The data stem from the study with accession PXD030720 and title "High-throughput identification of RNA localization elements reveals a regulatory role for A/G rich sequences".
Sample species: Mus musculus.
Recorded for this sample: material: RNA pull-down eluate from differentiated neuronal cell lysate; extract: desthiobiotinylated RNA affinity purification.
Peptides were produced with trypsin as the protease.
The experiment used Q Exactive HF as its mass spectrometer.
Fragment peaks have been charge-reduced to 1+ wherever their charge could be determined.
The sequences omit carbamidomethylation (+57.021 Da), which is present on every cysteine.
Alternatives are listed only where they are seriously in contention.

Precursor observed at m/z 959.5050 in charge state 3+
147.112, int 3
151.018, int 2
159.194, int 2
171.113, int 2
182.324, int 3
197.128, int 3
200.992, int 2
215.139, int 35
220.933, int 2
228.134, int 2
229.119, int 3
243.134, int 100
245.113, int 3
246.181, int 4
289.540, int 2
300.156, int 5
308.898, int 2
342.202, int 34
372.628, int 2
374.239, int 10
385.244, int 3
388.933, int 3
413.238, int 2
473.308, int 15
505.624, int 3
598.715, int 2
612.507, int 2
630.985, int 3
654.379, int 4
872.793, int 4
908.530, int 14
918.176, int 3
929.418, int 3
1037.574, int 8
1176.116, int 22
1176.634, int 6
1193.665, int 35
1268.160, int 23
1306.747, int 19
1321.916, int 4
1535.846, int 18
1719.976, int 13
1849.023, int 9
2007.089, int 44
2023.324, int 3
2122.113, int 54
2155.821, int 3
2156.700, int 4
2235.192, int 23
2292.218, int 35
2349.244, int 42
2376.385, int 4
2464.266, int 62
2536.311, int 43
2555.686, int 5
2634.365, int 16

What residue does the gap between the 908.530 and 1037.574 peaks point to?
Difference 129.044, in line with glutamate (E) (residue mass 129.043).

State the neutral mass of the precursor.
Multiplying (m/z − 1.00728) by 3 gives a neutral mass of 2875.493 Da.

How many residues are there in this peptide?
A total of 29 residues.

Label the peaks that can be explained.
| m/z | ion |
|---|---|
| 147.112 | y(1) |
| 246.181 | y(2) |
| 374.239 | y(4) |
| 473.308 | y(5) |
| 908.530 | y(9) |
| 1037.574 | y(10) |
| 1193.665 | y(12) |
| 1306.747 | y(13) |
| 1535.846 | y(15) |
| 1719.976 | y(17) |
| 1849.023 | y(18) |
| 2007.089 | y(20) |
| 2122.113 | y(21) |
| 2235.192 | y(22) |
| 2292.218 | y(23) |
| 2349.244 | y(24) |
| 2464.266 | y(25) |
| 1268.160 | y(26)^2 |
| 2634.365 | y(27) |
| 243.134 | b(2) |
| 342.202 | b(3) |
| 413.238 | b(4) |
| 1176.634 | y(12)-17 |
| 215.139 | a(2) |
| 385.244 | a(4) |
| 171.113 | int VA |
| 228.134 | int GGL |
| 229.119 | int EV |
| 300.156 | int EVA |

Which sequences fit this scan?
LEVADGGLDSAELATQLGVEHQAVVGAVK [99%]

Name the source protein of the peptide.
Phenylalanine--tRNA ligase alpha subunit (Farsa, Q8C0C7), residues 14 to 42 (not unique: other genes encoding it, 1).